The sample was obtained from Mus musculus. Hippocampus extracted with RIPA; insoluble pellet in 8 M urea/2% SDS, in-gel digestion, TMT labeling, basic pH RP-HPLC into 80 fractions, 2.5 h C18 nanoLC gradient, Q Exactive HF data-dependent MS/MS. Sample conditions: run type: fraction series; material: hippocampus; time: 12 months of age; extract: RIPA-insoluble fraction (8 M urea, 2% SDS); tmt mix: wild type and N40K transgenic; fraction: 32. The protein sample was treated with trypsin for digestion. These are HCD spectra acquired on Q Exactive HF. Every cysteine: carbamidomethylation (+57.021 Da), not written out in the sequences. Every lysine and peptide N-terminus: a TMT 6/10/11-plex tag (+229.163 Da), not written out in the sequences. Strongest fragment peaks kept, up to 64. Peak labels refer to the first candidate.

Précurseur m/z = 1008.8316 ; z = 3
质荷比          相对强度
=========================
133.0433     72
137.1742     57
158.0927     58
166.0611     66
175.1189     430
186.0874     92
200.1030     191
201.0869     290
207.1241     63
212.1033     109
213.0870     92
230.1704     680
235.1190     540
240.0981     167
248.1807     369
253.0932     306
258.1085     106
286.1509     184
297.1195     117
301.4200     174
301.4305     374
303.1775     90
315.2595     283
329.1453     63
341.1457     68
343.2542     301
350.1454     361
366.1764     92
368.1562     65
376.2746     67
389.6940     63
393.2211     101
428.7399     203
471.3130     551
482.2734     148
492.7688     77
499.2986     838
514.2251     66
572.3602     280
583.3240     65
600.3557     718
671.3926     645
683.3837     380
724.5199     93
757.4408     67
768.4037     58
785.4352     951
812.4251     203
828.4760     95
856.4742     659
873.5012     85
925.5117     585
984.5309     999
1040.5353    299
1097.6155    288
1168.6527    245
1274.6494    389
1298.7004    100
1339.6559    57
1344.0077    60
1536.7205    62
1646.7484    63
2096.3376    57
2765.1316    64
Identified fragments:
175.12: y(1)
303.18: y(2)
499.30: y(4)
343.25: b(1)
471.31: b(2)
600.36: b(3)
671.39: b(4)
785.44: b(5)
856.47: b(6)
984.53: b(7)
1097.62: b(8)
1168.65: b(9)
158.09: y(1)-NH3
286.15: y(2)-NH3
482.27: y(4)-NH3
683.38: y(6)-CH4SO
812.43: y(7)-CH4SO
925.51: y(8)-CH4SO
1040.54: y(9)-CH4SO
1274.65: y(11)-CH4SO
583.32: b(3)-NH3
768.40: b(5)-NH3
315.26: a(1)
572.36: a(3)
757.44: a(5)
828.48: a(6)
186.09: AN internal
200.10: AQ internal
201.09: EA internal
207.12: PH-CO internal
235.12: PH internal
240.10: QE-H2O internal
253.09: HD internal
258.11: QE internal
329.15: QEA internal
350.15: PHD internal
366.18: HDL internal
133.04: immonium C(cam)
230.17: tag ion
Likeliest peptide: LQEANAQLAEQTCPHDLEM[Oxidation]TPVQR (95%)
Modified residues: oxidation on M19; Monoisotopic mass: 3023.4644 Da; Mass error: +2.8 ppm; Intensity explained: 83%; Backbone bonds with an ion: 12 of 23; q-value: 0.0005; Source protein: Lethal(2) giant larvae protein homolog 1 (Llgl1, Q80Y17); Location: 684-707; Species: Mus musculus; Residues the ladder does not order: E10-T20, P21-V22